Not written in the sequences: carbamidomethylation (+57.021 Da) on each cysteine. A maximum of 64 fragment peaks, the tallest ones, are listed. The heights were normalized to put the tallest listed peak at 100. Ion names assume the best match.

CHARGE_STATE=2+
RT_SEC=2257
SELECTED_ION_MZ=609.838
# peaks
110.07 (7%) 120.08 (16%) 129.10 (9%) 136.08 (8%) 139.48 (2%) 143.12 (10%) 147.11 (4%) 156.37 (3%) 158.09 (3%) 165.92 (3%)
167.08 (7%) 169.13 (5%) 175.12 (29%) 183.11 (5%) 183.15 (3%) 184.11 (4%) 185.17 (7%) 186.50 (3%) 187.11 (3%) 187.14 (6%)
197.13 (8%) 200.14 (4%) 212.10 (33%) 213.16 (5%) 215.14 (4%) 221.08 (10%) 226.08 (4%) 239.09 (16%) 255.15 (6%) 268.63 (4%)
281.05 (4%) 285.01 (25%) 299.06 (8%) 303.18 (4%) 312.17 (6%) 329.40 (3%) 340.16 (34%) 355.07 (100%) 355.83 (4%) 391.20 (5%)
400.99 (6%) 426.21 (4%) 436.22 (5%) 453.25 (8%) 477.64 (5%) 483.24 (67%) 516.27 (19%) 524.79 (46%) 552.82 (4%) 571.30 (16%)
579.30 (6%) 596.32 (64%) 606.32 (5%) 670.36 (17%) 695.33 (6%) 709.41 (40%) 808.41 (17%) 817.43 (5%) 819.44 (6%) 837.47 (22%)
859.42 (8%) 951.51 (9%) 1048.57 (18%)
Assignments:
175.12  y1
312.17  y2
483.24  y4
596.32  y5
709.41  y6
837.47  y7
951.51  y8
1048.57  y9
524.79  y9++
158.09  y1-NH3
579.30  y5-NH3
516.27  y9-NH3++
606.32  b6-NH3
143.12  a2
184.11  int. PN-CO
212.10  int. PN
340.16  int. PNQ
453.25  int. LPNQ
110.07  imm H
Candidates, best first:
1) GLPNQLLGNHR: firm
Modified residues: none
Monoisotopic mass: 1217.6629 Da
Protein match: X-linked retinitis pigmentosa GTPase regulator (RPGR, Q92834)
Taxon: Homo sapiens
Neutral mass: 1217.661 Da
Stretches of unproven order: G1-L2, G8-N9

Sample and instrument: In terms of species, the sample is from Homo sapiens. The data were collected using HCD fragmentation.